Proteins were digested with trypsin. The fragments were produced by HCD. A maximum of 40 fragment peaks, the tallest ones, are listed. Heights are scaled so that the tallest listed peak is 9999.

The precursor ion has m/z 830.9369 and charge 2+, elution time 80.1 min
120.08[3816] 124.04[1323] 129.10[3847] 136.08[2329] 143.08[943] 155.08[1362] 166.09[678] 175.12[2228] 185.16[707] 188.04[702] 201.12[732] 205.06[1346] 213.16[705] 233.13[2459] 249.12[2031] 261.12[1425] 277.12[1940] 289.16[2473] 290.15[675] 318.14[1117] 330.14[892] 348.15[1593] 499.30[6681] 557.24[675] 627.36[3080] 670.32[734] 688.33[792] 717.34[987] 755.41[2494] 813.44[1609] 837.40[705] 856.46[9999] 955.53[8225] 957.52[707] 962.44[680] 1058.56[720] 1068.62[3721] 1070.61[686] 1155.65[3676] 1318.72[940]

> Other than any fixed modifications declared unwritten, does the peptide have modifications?
No, none to report.

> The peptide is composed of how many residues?
16 residues.

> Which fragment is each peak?
y1 175.12, y3 289.16, y5 499.30, y6 627.36, y7 755.41, y8 856.46, y9 955.53, y10 1068.62, y11 1155.65, y12 1318.72, b7-H2O 688.33, internal GP 155.08, internal LV-CO 185.16, internal SL 201.12, internal LV 213.16, internal PY-CO 233.13, internal PY 261.12, internal GPY 318.14, internal PYS 348.15, imm. Y 136.08

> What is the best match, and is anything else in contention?
STGPYSLVTQQPLGGR
Conf.: confident

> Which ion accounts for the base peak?
For m/z 856.46, the assignment is y8: the last 8 residues (TQQPLGGR), charge 1+.

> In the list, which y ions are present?
y1, y3, y5, y6, y7, y8, y9, y10, y11 and y12.

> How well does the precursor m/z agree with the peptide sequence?
The m/z should be 830.9363 in theory, so the error is +0.7 ppm.